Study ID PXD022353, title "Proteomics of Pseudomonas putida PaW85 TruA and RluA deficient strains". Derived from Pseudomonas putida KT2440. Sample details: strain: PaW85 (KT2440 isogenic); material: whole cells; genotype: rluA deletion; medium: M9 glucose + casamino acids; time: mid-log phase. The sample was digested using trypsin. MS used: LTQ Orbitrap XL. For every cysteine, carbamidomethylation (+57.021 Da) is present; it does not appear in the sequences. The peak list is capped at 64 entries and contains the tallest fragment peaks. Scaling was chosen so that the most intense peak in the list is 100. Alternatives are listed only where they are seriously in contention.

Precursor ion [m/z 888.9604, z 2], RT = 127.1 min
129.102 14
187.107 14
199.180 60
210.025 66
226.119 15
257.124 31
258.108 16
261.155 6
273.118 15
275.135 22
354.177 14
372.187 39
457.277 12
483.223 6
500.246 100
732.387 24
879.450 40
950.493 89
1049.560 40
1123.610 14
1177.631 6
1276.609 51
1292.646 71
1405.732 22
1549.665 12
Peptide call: VSGQIDQVAFTEGAQVK (firm)
Mods: none
Chemical formula: C77H125N21O27
Theoretical neutral mass: 1775.9054 Da
Error: +0.5 ppm
Share of listed intensity explained: 55%
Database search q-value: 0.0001
Species: Pseudomonas putida
Observed mass: 1775.906 Da
Assignments: 950.493 is y9+ | 1292.646 is y12+ | 1049.560 is y10+ | 879.450 is y8+ | 372.187 is b4+ | 257.124 is int GAQ | 732.387 is y7+ | 1405.732 is y13+ | 258.108 is int EGA | 226.119 is b3-H2O+ | 273.118 is int SGQ | 129.102 is y1-H2O+ | 187.107 is b2+ | 354.177 is b4-H2O+